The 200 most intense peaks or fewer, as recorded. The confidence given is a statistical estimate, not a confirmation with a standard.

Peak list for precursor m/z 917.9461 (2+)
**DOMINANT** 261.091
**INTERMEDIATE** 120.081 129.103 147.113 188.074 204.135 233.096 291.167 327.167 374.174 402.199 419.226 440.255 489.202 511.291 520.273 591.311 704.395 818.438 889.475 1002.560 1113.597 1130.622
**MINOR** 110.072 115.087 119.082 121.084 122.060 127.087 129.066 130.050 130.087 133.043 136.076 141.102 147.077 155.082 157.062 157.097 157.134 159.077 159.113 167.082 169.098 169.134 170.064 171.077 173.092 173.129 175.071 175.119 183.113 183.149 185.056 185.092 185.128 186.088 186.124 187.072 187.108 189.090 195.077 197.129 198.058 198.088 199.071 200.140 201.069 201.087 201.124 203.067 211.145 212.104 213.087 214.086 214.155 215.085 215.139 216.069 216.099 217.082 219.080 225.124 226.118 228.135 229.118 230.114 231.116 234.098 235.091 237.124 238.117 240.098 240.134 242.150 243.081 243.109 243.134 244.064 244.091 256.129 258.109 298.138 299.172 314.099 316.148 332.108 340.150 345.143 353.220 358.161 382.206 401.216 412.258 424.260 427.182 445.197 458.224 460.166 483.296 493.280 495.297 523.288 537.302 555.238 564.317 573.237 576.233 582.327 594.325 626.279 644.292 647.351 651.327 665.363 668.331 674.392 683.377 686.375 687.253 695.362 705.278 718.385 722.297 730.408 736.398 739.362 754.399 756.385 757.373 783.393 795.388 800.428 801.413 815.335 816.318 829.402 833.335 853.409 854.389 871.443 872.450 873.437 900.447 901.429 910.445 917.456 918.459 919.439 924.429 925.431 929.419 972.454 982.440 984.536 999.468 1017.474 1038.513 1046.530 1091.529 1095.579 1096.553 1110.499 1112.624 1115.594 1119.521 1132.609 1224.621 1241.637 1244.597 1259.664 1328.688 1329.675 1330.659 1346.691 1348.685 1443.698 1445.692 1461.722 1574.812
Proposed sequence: MELDSEQLANLATQSGK
How sure: high
PTMs: none | Calculated monoisotopic mass: 1833.8778 Da | Error: -0.1 ppm | Bond coverage: 15 of 16 | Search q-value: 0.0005 | Stretches of unproven order: M1-E2
Identified fragments:
129.103,y1-H2O+
130.087,y1-NH3+
147.113,y1+
155.082,internal-AT-H2O
157.134,internal-LA-CO
173.092,internal-AT
175.071,internal-DS-CO
185.056,internal-DS-H2O
185.128,internal-LA
186.088,internal-AN
186.124,y2-H2O+
187.108,y2-NH3+
198.088,internal-QS-H2O
199.071,internal-SE-H2O
200.140,internal-NL-CO
201.124,internal-LD-CO
203.067,internal-DS
204.135,y2+
212.104,internal-TQ-H2O
214.155,internal-QL-CO
215.139,internal-EL-CO
216.099,internal-QS
217.082,internal-SE
225.124,internal-EL-H2O
228.135,internal-NL
229.118,internal-LD
230.114,internal-TQ
231.116,internal-TQ 13C
233.096,a2+
234.098,a2+ 13C
240.098,internal-EQ-H2O
242.150,internal-QL
243.081,b2-H2O+
243.134,internal-EL
258.109,internal-EQ
261.091,b2+
291.167,y3+
298.138,internal-LDS-H2O
299.172,internal-LAN
314.099,internal-DSE-H2O
316.148,internal-LDS
332.108,internal-DSE
340.150,internal-ELD-H2O
345.143,internal-SEQ
358.161,internal-ELD
374.174,b3+
401.216,y4-H2O+
402.199,y4-NH3+
412.258,internal-LANL
419.226,y4+
445.197,internal-ELDS
458.224,internal-SEQL
460.166,internal-DSEQ
489.202,b4+
520.273,y5+
576.233,b5+
591.311,y6+
704.395,y7+
705.278,b6+
800.428,y8-H2O+
801.413,y8-NH3+
818.438,y8+
833.335,b7+
872.450,y9-NH3+
889.475,y9+
1002.560,y10+
1113.597,y11-NH3+
1130.622,y11+
1259.664,y12+
1328.688,y13-H2O+
1329.675,y13-NH3+
1346.691,y13+
1443.698,y14-H2O+
1461.722,y14+
1574.812,y15+

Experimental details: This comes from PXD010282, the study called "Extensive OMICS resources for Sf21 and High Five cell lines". Organisms in this study: Spodoptera frugiperda and Trichoplusia ni. Sample conditions: strain: Sf21; material: cells; extract: tryptic peptides, high pH reversed-phase prefractionated; method: MaxQuant Andromeda peak list, HCD FTMS. Digestion of the proteins employed trypsin. The software merged each recognised isotope cluster into one peak at charge 1.